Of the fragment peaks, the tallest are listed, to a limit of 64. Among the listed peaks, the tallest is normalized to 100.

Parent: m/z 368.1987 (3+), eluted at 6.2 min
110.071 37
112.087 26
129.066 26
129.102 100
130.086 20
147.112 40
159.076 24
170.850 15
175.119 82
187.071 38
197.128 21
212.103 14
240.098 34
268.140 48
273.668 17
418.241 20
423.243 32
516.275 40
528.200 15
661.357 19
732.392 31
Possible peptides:
1. AGELADKKDR (very strong)
Calculated mass: 1101.5778 Da; Bond coverage: 8 of 9; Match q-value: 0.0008; Protein's organism: Homo sapiens; Measured neutral mass: 1101.574 Da; Order not fixed by the main ion series: K8-D9
Peak annotations:
110.071 37 ?
112.087 26 immonium R-NH3
129.066 26 b2
129.102 100 ?
130.086 20 ?
147.112 40 ?
159.076 24 int GE-CO
170.850 15 ?
175.119 82 y1
187.071 38 int GE
197.128 21 ?
212.103 14 ?
240.098 34 b3-H2O
268.140 48 ?
273.668 17 y4²⁺
418.241 20 y3
423.243 32 y7²⁺
516.275 40 y9²⁺
528.200 15 ?
661.357 19 y5
732.392 31 y6

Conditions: The sample derives from Homo sapiens. The study looks for interaction partners that may mediate oncogenesis driven by the FGFR3-TACC3 fusion in lung cancer. FLAG immunoprecipitates from A549 cells expressing FGFR3 or one of two FGFR3-TACC3 fusion variants (FTS, FTL) were analysed by label-free quantitative proteomics. Recorded for this sample: strain: A549; material: cell lysate immunoprecipitate; genotype: FGFR3 overexpression; extract: anti-FLAG immunoprecipitation. Protease used: trypsin. Tandem mass spectra were obtained on Orbitrap Exploris 480 by means of HCD fragmentation.